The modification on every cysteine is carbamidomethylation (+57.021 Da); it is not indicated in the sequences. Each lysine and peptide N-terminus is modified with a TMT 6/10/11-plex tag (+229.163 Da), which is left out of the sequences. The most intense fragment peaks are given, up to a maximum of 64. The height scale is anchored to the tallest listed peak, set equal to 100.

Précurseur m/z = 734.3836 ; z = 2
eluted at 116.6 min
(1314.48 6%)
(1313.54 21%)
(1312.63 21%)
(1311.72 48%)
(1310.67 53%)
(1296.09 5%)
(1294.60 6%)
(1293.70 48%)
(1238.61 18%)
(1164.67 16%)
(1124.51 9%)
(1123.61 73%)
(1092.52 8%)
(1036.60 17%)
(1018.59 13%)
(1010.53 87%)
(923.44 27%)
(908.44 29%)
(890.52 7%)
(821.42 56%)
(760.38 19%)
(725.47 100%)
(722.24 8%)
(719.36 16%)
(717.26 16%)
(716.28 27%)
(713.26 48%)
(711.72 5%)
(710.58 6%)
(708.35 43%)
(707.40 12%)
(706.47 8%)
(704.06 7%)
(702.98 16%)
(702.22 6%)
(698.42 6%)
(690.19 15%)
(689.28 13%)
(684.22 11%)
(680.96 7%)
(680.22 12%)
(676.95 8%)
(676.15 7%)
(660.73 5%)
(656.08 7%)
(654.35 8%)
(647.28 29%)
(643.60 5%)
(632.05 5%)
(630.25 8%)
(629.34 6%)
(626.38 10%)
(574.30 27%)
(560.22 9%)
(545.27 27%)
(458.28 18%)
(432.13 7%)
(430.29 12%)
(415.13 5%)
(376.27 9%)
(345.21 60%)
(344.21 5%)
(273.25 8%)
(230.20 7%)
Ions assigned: 432.13: y3 +QER, 560.22: y4 +Q, 647.28: y5 +S, 760.38: y6 +L, 923.44: y7 +Y, 1010.53: y8 +S, 1123.61: y9 +I, 345.21: b1 +D, 458.28: b2 +I, 545.27: b3 +S, 708.35: b4 +Y, 821.42: b5 +L, 908.44: b6 +S, 1036.60: b7 +Q, 1164.67: b8 +Q, 1293.70: b9 +E, 415.13: y3-NH3, 629.34: y5-H2O, 630.25: y5-NH3, 890.52: b6-H2O, 1018.59: b7-H2O, 430.29: a2, 725.47: p-H2O++, 1124.51: y9 isotope, 1294.60: b9 isotope
Possible identities:
  DISYLSQQER, firm, 99%
PTMs: only the fixed ones
Calculated mass: 1466.7568 Da
Mass error: -2.8 ppm
Matched intensity: 58%
Bonds covered: 9 of 9
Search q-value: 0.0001
Precursor neutral mass: 1466.753 Da

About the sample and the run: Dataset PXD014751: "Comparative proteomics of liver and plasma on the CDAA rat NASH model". Taxonomy: Rattus norvegicus. Sample conditions: strain: Han Wistar (RjHan:WI); time: 12 weeks on diet; diet: CDAA and CSAA animals mixed in one TMT plex. enzyme=trypsin. For these measurements the instrument was Orbitrap Fusion Lumos and fragmentation was done by CID. Fragment tolerance: 0.5 m/z.